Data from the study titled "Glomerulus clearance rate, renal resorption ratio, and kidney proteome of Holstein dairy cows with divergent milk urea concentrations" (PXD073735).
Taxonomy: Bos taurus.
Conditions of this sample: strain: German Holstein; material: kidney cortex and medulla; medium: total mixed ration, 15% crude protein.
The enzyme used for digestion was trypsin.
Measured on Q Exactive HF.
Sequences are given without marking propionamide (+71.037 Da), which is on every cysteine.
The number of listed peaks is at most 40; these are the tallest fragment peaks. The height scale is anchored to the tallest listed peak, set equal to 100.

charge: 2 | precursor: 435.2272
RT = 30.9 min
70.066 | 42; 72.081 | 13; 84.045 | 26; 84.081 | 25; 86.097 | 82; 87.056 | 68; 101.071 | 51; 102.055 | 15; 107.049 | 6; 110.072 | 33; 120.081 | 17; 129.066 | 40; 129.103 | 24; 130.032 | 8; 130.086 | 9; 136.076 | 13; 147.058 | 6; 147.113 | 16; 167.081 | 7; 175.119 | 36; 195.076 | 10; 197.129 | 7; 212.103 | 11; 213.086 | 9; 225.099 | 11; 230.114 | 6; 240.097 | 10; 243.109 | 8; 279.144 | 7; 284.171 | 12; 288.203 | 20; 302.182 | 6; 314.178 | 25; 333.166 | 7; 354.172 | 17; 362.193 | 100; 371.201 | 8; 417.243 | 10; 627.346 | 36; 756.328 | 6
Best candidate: QNLTEHK
Confidence in the match: highly likely, 90%
PTMs: none; Elemental formula: C36H60N12O13; Intensity explained: 64%; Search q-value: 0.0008; Source protein: Zinc finger protein 260 (ZNF260, A0AAA9SUN8); Species: Bos taurus; Order not shown by the fragments: L3-E5
Fragment ions: {"84.045": "Imm-E-H2O", "84.081": "Imm-K-NH3", "86.097": "Imm-L/I", "87.056": "Imm-N", "101.071": "a1", "102.055": "Imm-E", "110.072": "Imm-H", "129.103": "y1-H2O", "130.086": "y1-NH3", "147.113": "y1", "225.099": "b2-H2O", "243.109": "b2", "284.171": "y2", "314.178": "y5^2", "362.193": "y6-H2O^2", "371.201": "y6^2", "627.346": "y5"}